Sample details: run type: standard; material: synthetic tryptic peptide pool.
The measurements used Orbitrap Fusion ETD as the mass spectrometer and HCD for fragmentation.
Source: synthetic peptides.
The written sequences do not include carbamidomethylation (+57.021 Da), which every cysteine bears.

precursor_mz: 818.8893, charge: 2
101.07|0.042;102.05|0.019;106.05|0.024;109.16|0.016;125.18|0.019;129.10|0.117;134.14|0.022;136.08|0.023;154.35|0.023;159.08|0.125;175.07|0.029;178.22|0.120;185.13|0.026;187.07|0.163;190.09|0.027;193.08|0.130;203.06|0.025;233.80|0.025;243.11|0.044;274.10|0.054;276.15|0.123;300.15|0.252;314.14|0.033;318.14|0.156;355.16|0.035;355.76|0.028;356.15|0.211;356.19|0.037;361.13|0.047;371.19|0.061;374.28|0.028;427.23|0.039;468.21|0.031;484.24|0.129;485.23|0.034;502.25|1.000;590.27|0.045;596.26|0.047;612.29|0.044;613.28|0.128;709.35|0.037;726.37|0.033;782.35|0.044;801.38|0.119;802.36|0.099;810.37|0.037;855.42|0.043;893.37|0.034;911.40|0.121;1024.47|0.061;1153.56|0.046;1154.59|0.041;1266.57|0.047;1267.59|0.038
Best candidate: GEIANQLEKSTSDASS (prob. 99%)
PTMs: none
Formula: C65H109N19O30
Monoisotopic mass: 1635.7588 Da
Explained intensity: 43%
Observed mass: 1635.764 Da
Matched peaks: 106.05 is y1 +S | 193.08 is y2 +S | 782.35 is y8 | 911.40 is y9 +E | 1024.47 is y10 +L | 1266.57 is y12 +NQ | 187.07 is b2 +GE | 300.15 is b3 +I | 371.19 is b4 +A | 485.23 is b5 +N | 613.28 is b6 +Q | 726.37 is b7 +L | 855.42 is b8 +E | 175.07 is y2-H2O | 361.13 is y4-H2O | 893.37 is y9-H2O | 468.21 is b5-NH3 | 596.26 is b6-NH3 | 709.35 is b7-NH3 | 1153.56 is b11-H2O | 1154.59 is b11-NH3 | 159.08 is a2 | 810.37 is precursor-NH3++ | 274.10 is internal SDA | 314.14 is internal ANQ | 356.19 is internal NQL | 427.23 is internal IANQ | 101.07 is immonium Q | 102.05 is immonium E | 1267.59 is y12 iso1